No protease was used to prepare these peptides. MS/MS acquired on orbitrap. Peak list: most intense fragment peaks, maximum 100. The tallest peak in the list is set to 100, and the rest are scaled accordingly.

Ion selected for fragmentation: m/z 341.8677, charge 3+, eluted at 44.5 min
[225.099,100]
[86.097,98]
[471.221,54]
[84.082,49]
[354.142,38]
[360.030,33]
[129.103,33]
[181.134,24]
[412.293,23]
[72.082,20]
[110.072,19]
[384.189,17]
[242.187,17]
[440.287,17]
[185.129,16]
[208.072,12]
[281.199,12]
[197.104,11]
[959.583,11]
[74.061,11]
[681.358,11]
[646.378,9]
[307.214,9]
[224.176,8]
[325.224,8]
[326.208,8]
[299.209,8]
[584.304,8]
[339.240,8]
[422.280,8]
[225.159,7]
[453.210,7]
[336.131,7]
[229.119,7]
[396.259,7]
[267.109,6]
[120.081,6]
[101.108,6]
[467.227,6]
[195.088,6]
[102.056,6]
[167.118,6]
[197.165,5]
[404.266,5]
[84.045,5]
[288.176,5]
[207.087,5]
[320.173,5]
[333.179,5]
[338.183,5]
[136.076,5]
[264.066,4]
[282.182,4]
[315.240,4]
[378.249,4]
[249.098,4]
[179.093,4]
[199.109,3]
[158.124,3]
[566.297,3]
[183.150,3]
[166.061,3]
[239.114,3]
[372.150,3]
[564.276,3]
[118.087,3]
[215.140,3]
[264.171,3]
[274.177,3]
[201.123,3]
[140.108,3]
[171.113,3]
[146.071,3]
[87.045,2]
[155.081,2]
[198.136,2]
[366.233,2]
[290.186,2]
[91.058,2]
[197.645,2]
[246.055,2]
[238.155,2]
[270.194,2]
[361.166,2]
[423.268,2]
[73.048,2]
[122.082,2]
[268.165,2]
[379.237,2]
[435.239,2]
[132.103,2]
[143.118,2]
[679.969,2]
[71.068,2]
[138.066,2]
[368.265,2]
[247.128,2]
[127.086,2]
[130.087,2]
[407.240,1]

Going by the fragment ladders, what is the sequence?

With a charge of 3+, the precursor at m/z 341.8677 amounts to 1022.581 Da as a neutral molecule.

y series | from C-terminus | start H2O + H+ (19.018):
y1 118.087: +99.069 = V
y2 247.128: +129.041 = E
y3 384.189: +137.061 = H
y4 471.221: +87.032 = S
y5 584.304: +113.083 = L/I
y6 681.358: +97.054 = P
From: last y ion; to: whole peptide (MH+); difference: 342.23 = a gap, not read here

b ions: N-terminus first, starting mass one proton (1.007):
b2 242.187: +241.180 = a gap (could be K + L/I, in either order)
b4 440.287: +198.100 = a gap (could be P + T, in either order)

The complement of y 681.358 lies 101.05 from b 242.187: T

Putting the steps together: {241.180}TPLSHEV. This is not a full sequence. I and L are not distinguished.

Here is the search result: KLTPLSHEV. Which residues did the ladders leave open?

241.180 = KL (calculated 241.179)
The peptide's calculated mass is 1022.576 Da.

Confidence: confident
Fragment assignments: imm. L/I at 86.097 | y4 at 471.221 | imm. K-NH3 at 84.082 | internal SHE at 354.142 | a4 at 412.293 | imm. V at 72.082 | imm. H at 110.072 | y3 at 384.189 | b2 at 242.187 | b4 at 440.287 | imm. T at 74.061 | y6 at 681.358 | b2-H2O at 224.176 | b3-H2O at 325.224 | b3-NH3 at 326.208 | y5 at 584.304 | b4-H2O at 422.280 | b2-NH3 at 225.159 | y4-H2O at 453.210 | internal SHE-H2O at 336.131 | y2-H2O at 229.119 | a1 at 101.108 | internal LSHE at 467.227 | imm. E at 102.056 | imm. E-H2O at 84.045 | internal LSH-H2O at 320.173 | internal LSH at 338.183 | a3 at 315.240 | y5-H2O at 566.297 | internal PLSHE at 564.276 | y1 at 118.087 | internal PLSH at 435.239 | y2 at 247.128